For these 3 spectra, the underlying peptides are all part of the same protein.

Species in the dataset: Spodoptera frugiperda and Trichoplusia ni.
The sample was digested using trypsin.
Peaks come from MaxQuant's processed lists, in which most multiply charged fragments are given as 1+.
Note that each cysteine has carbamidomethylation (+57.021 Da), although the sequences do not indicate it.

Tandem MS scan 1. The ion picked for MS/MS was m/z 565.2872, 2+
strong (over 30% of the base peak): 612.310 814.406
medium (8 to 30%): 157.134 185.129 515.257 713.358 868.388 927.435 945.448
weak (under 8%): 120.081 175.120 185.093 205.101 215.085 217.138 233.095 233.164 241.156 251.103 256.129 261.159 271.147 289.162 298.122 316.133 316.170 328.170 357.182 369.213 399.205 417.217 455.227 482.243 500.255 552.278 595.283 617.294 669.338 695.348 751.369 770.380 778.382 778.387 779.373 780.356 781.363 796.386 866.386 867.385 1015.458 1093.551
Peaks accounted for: 175.12 = y1, 289.16 = y2, 515.26 = y4, 612.31 = y5, 713.36 = y6, 357.18 = y6++, 814.41 = y7, 945.45 = y8, 185.13 = b2, 316.17 = b3, 417.22 = b4, 595.28 = y5-NH3, 695.35 = y6-H2O, 927.44 = y8-H2O, 399.21 = b4-H2O, 500.26 = b5-H2O, 157.13 = a2, 205.10 = MT-CO internal, 215.09 = MT-H2O internal, 233.10 = MT internal
Putative peptide: ALMTTPPENR
Reliability: 99%

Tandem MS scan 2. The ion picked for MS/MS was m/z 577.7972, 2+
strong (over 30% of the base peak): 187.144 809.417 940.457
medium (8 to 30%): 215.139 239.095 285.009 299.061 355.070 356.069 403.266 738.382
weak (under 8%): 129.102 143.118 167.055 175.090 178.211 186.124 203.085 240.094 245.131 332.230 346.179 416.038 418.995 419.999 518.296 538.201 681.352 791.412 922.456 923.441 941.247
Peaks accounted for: 332.23 = y3, 403.27 = y4, 518.30 = y5, 681.35 = y6, 738.38 = y7, 809.42 = y8, 940.46 = y9, 215.14 = b2, 346.18 = b3, 129.10 = y1-H2O, 791.41 = y8-H2O, 922.46 = y9-H2O, 923.44 = y9-NH3, 187.14 = a2, 175.09 = MA-CO internal, 186.12 = GK internal, 203.09 = MA internal, 245.13 = IM internal
Putative peptide: TIMAGYDAGKK
Reliability: 99%

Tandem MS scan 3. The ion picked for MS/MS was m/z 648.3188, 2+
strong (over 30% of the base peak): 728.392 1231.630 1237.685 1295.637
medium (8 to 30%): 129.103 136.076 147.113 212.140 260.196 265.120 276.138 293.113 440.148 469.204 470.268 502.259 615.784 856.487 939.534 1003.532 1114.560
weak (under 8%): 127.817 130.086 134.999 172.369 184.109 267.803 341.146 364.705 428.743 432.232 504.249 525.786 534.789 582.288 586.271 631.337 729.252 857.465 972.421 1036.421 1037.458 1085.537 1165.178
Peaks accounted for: 147.11 = y1, 260.20 = y2, 631.34 = y5, 728.39 = y6, 364.71 = y6++, 856.49 = y7, 428.74 = y7++, 1003.53 = y8, 502.26 = y8++, 293.11 = b2, 440.15 = b3, 1036.42 = b8, 129.10 = y1-H2O, 130.09 = y1-NH3, 470.27 = y8-CH4SO++, 1114.56 = y9-H2O, 265.12 = a2, 276.14 = M(+15.99)K internal, 341.15 = PNE internal, 469.20 = PNEQ internal, 582.29 = PNEQL internal, 136.08 = imm(Y)
Putative peptide: YEM(+15.99)KPNEQLK
Reliability: 99%

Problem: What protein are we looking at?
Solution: RING-type E3 ubiquitin transferase (LOC113504135, A0A7E5WMW4, Trichoplusia ni).

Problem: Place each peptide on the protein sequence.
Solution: ALMTTPPENR (342-351), YEMKPNEQLK (817-826), TIMAGYDAGKK (831-841).

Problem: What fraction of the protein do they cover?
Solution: 31 of the 841 residues, or 4%.